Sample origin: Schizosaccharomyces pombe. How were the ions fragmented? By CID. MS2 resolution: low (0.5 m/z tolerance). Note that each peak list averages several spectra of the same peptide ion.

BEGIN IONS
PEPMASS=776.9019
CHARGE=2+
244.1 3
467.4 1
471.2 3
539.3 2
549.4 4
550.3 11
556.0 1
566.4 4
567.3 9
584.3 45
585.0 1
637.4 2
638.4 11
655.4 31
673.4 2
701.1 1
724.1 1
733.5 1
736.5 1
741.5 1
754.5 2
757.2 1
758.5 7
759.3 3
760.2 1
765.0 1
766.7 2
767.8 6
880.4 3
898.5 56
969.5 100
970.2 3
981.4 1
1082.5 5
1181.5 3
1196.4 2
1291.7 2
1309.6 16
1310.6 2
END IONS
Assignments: y(2) +PQ 244.1 | y(7) 673.4 | y(10) +PGA 898.5 | y(11) +A 969.5 | y(12) +I 1082.5 | y(13) +V 1181.5 | b(5) 471.2 | b(6) +I 584.3 | b(7) +A 655.4 | b(14) 1196.4 | b(15) +L 1309.6 | b(6)-H2O 566.4 | b(6)-NH3 567.3 | b(7)-NH3 638.4 | b(15)-H2O 1291.7 | p-H2O 2+ 767.8
Possible identities:
1) GANEVIAPGATSGALPQ, 99%
Elemental formula: C66H109N19O24
Bonds covered: 7 of 16
Source protein: Mitochondrial import receptor subunit tom22 (tom22, O13813)
Protein's organism: Schizosaccharomyces pombe